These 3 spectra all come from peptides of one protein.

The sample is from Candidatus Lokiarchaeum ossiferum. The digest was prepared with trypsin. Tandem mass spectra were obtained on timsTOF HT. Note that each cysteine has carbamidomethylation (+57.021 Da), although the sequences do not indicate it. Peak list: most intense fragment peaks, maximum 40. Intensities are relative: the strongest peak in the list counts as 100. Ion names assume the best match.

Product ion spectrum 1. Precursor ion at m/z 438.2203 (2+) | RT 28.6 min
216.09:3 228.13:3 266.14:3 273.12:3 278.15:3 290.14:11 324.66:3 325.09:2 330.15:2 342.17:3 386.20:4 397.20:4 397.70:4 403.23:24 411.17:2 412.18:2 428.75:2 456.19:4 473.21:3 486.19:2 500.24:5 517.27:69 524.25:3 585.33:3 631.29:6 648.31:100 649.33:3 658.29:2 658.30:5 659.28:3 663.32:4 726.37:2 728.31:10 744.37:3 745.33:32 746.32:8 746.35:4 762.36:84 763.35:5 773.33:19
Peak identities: 228.13 -> b2, 273.12 -> y2-NH3, 290.14 -> y2, 324.66 -> y5 2+, 386.20 -> y3-NH3, 403.23 -> y3, 456.19 -> b4-NH3, 473.21 -> b4, 500.24 -> y4-NH3, 517.27 -> y4, 631.29 -> y5-NH3, 648.31 -> y5, 745.33 -> y6-NH3, 762.36 -> y6
Candidate: LNMNIDR
Confidence: very high, 99%

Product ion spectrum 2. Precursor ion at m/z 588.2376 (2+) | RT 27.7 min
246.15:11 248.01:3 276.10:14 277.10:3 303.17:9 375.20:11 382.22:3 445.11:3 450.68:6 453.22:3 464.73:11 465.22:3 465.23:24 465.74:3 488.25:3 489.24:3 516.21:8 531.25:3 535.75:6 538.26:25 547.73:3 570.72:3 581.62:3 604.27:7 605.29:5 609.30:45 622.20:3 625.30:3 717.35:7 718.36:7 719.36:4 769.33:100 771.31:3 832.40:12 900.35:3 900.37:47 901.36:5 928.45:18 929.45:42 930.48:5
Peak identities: 246.15 -> y2, 276.10 -> b3, 375.20 -> y3, 450.68 -> y7 2+, 516.21 -> y8 2+, 538.26 -> y4, 609.30 -> y5, 769.33 -> y6, 900.37 -> y7
Candidate: SGMMCAYEAR
Confidence: very high, 99%

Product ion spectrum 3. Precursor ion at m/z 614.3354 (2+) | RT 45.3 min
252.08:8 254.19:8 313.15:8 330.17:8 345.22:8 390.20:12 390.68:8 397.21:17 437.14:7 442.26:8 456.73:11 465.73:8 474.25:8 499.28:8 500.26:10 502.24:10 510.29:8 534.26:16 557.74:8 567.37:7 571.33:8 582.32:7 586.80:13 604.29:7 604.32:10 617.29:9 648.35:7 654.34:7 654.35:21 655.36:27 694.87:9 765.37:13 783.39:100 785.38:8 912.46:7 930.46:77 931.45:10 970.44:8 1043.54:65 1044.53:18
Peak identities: 390.20 -> int(LFE), 397.21 -> y3, 456.73 -> y8-H2O 2+, 465.73 -> y8 2+, 510.29 -> y4, 654.34 -> y6, 765.37 -> y7-H2O, 783.39 -> y7, 912.46 -> y8-H2O, 930.46 -> y8, 1043.54 -> y9
Candidate: AILFESGIYSK
Confidence: very high, 99%

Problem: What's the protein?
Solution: L-erythro-3,5-diaminohexanoate dehydrogenase N-terminal domain-containing protein (NEF87_002591, A0ABY6HUP6).

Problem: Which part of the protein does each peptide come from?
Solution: LNMNIDR (133-139), AILFESGIYSK (146-156), SGMMCAYEAR (198-207).

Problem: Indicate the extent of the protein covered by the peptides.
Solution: Coverage: 28 of 346 residues, 8%.